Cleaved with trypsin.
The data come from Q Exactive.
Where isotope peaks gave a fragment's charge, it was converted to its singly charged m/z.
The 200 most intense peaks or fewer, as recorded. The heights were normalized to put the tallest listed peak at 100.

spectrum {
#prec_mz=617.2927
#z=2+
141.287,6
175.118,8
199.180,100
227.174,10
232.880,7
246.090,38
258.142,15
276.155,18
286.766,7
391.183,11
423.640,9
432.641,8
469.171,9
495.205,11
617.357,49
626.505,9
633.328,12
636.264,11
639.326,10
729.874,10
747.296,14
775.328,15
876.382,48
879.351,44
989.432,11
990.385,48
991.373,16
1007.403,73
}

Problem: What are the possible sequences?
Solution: LIQDQNMDEK
Match confidence: secure, 99%
Competing matches: n/a

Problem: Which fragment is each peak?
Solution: 276.16 (y2) | 391.18 (y3) | 636.26 (y5) | 879.35 (y7) | 1007.40 (y8) | 227.17 (b2) | 258.14 (y2-18) | 747.30 (y6-17) | 990.39 (y8-17) | 495.21 (y8-18^2+) | 199.18 (a2) | 246.09 (NM internal)

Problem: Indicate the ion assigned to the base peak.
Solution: The ion a2 accounts for m/z 199.180: the first 2 residues (LI), charge 1+, minus CO.

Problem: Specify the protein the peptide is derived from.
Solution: Pinin (PNN, Q9H307), residues 128 to 137.